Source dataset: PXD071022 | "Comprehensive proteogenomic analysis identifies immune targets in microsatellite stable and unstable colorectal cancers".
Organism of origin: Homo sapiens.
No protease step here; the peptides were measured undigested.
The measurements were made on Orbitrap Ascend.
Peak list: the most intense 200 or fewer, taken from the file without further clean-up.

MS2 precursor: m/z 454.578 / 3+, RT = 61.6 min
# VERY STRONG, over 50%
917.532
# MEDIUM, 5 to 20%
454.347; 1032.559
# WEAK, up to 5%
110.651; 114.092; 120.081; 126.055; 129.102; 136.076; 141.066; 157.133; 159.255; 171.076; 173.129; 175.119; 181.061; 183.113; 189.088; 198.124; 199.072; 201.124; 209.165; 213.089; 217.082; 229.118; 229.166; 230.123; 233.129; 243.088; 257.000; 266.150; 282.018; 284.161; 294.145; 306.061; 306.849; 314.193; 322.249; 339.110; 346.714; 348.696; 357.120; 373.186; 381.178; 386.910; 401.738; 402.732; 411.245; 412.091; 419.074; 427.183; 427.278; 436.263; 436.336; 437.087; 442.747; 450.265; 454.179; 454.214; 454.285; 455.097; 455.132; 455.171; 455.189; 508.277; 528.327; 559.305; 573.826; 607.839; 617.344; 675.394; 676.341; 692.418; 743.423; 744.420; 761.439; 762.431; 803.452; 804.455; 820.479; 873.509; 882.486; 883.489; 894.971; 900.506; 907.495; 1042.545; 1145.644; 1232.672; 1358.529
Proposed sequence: ESIDPQFTIRR, probability 99%
PTMs: none; Molecular formula: C59H96N18O19; Share of listed intensity explained: 74%; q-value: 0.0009; Source protein: Leucine-rich repeat and calponin homology domain-containing protein 1 (LRCH1, Q9Y2L9); Protein positions: 561-571; Protein's organism: Homo sapiens; Precursor neutral mass: 1360.712 Da; Residues the ladder does not order: F7-R10
Fragment annotation: 120.081 immonium F, 173.129 int(SI-CO), 175.119 y1+, 183.113 int(SI-H2O), 189.088 a2+, 199.072 b2-H2O+, 201.124 int(SI), 213.089 int(DP), 217.082 b2+, 229.118 int(ID), 230.123 int(ID) isotope, 314.193 y2-NH3+, 346.714 y5++, 373.186 int(PQF), 401.738 y6-H2O++, 427.183 b4-H2O+, 427.278 y3-NH3+, 450.265 y7-H2O++, 528.327 y4-NH3+, 607.839 y10-H2O++, 675.394 y5-NH3+, 692.418 y5+, 743.423 int(PQFTIR), 744.420 int(PQFTIR) isotope, 803.452 y6-NH3+, 804.455 y6-NH3+ isotope, 820.479 y6+, 900.506 y7-NH3+, 917.532 y7+, 1032.559 y8+, 1145.644 y9+, 1232.672 y10+